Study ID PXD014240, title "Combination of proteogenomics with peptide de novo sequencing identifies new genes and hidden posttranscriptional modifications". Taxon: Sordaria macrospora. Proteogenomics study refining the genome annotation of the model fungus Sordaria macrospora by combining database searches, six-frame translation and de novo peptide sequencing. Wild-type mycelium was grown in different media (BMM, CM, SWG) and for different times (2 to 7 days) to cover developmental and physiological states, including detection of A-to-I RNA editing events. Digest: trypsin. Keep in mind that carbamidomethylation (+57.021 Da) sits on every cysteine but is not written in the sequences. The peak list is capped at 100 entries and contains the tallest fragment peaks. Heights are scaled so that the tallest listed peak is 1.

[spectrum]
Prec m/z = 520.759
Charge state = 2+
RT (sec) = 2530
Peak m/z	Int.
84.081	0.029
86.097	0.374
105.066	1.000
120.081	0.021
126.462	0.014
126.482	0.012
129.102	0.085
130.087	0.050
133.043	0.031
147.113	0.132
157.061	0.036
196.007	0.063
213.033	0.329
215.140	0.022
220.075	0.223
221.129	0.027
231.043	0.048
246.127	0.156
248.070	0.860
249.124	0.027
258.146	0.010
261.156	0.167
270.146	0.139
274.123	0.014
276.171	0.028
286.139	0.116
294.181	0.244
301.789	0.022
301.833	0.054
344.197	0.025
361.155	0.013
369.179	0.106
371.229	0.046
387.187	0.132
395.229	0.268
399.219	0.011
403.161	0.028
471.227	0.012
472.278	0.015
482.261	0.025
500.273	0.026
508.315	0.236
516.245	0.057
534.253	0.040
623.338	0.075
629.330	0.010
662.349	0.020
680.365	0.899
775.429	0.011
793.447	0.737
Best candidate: SCIGDITFK (confidence 99%)
Modifications: only the fixed ones | Chemical formula: C45H73N11O15S | Calculated mass: 1039.5008 Da | Matched intensity: 68% | Cleavages seen: 7 of 8 | Protein: Dipeptidyl-peptidase V (SMACR_04565, A0A8S9A5Q7) | Protein positions: 471-479 | Taxon: Sordaria macrospora | Neutral mass: 1039.503 Da
Peaks accounted for: 84.081 (immonium K-NH3), 86.097 (immonium L/I), 120.081 (immonium F), 129.102 (y1-H2O), 130.087 (y1-NH3), 133.043 (immonium C(cam)), 147.113 (y1), 215.140 (int. IT), 220.075 (a2), 221.129 (int. TF-CO), 246.127 (int. CI-CO), 248.070 (b2), 249.124 (int. TF), 274.123 (int. CI), 276.171 (y2-H2O), 286.139 (int. IGD), 294.181 (y2), 361.155 (b3), 387.187 (int. GDIT), 395.229 (y3), 508.315 (y4), 623.338 (y5), 662.349 (y6-H2O), 680.365 (y6), 775.429 (y7-H2O), 793.447 (y7)